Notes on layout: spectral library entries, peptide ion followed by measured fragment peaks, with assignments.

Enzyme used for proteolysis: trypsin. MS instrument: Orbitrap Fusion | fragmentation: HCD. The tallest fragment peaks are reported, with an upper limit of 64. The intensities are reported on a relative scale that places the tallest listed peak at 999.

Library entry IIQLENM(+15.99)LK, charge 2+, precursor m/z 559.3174
120.081 <327>;
127.086 <72>;
129.102 <270> y1-H2O+;
130.086 <110> y1-NH3+;
136.076 <273>;
141.102 <90>;
143.118 <175>;
147.113 <211> y1+;
155.081 <91>;
157.097 <74>;
157.133 <78>;
169.097 <110>;
169.133 <72>;
171.113 <220>;
173.092 <359>;
173.128 <111>;
173.392 <108>;
175.119 <194>;
185.164 <83>;
186.124 <699>;
187.108 <79>;
197.128 <139>;
199.181 <999> a2+;
201.087 <313>;
201.123 <96>;
214.118 <234>;
215.139 <92>;
225.123 <83>;
227.175 <219> b2+;
229.117 <72>;
242.150 <148>;
244.166 <148>;
249.160 <97>;
260.197 <100> y2+;
261.127 <93>;
315.202 <94>;
318.180 <79>;
329.145 <90>;
348.157 <91>;
355.234 <138> b3+;
437.229 <391> y7-H2O++;
446.736 <72>;
450.225 <93>;
502.779 <71> y8++;
521.274 <166> y4+;
635.350 <95>;
650.316 <254> y5+;
688.403 <119>;
699.342 <218>;
699.405 <143> y6-CH4SO+;
706.388 <138>;
763.401 <376> y6+;
770.385 <129>;
810.437 <140>;
827.463 <250> y7-CH4SO+;
838.503 <115>;
846.482 <185>;
853.457 <149>;
873.449 <107> y7-H2O+;
874.435 <293> y7-NH3+;
891.460 <401> y7+;
902.504 <250>;
917.451 <231>;
945.560 <96>
Probability: 99%

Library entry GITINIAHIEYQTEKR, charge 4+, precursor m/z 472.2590
120.081 <458>;
129.102 <251>;
130.086 <97>;
136.076 <300> Y immonium;
142.123 <64>;
143.118 <791> a2+;
147.113 <211>;
158.092 <52> y1-NH3+;
163.086 <135>;
169.133 <78>;
171.113 <153> b2+;
173.128 <62>;
173.391 <77>;
175.119 <255> y1+;
183.113 <79>;
187.107 <76>;
187.144 <999>;
199.180 <79>;
200.140 <178>;
201.123 <146>;
207.112 <99>;
209.103 <109>;
215.139 <155>;
228.134 <207>;
229.117 <59>;
231.112 <64>;
243.134 <61>;
244.166 <58> a3+;
249.160 <78>;
260.197 <158>;
288.202 <57>;
303.214 <116> y2+;
329.181 <61> internal TIN;
353.145 <64>;
371.239 <68>;
373.280 <74>;
432.205 <59>;
432.256 <64> y3+;
444.318 <145>;
451.864 <60>;
452.177 <65>;
455.261 <60>;
457.536 <168>;
462.205 <55>;
466.200 <356>;
501.267 <60> y12+++;
533.233 <82>;
533.303 <100> y4+;
544.345 <54>;
557.402 <58>;
566.971 <54>;
567.294 <58>;
590.258 <57>;
598.749 <52>;
602.310 <280> y9++;
637.829 <190> y10++;
694.371 <58> y11++;
694.867 <75> y11++ M+1;
728.325 <77>;
743.377 <65>;
751.392 <257> y12++;
824.431 <137> y6+;
953.467 <162> y7+;
1066.551 <147> y8+
Probability: 99%

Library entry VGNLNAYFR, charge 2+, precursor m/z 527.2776
120.081 <173> F immonium;
129.102 <231> a2+;
130.086 <36>;
136.076 <107> Y immonium;
143.118 <32>;
147.113 <71>;
157.097 <202> b2+;
159.092 <32>;
169.097 <38>;
171.149 <29>;
172.071 <56> internal GN;
173.388 <66>;
175.085 <31>;
175.119 <185> y1+;
183.112 <49>;
185.164 <65>;
199.180 <147>;
200.139 <180> internal NL-CO;
213.087 <41>;
213.160 <37>;
227.175 <55>;
228.134 <90> internal NL;
240.134 <41>;
251.101 <36>;
257.160 <31>;
271.140 <442> b3+;
285.155 <46> internal GNL;
294.181 <45>;
305.161 <50> y2-NH3+;
306.160 <45>;
322.187 <148> y2+;
337.151 <31>;
339.203 <45>;
356.229 <96> a4+;
384.225 <35> b4+;
436.218 <92>;
468.224 <56> y3-NH3+;
468.757 <35>;
481.239 <82> b5-NH3+;
485.251 <275> y3+;
510.250 <29>;
517.748 <31>;
518.768 <40> parent-NH3++;
552.277 <37> b6-NH3+;
556.287 <430> y4+;
599.314 <43>;
600.318 <64>;
620.325 <33>;
632.315 <48>;
653.300 <64> y5-NH3+;
670.330 <999> y5+;
674.346 <30>;
698.279 <57>;
712.400 <32>;
719.392 <40>;
783.415 <360> y6+;
793.400 <78>;
825.476 <31>;
880.429 <39> y7-NH3+;
897.460 <184> y7+;
924.436 <29>;
937.453 <149> y8-NH3+;
954.478 <646> y8+;
965.449 <75>
Probability: 99%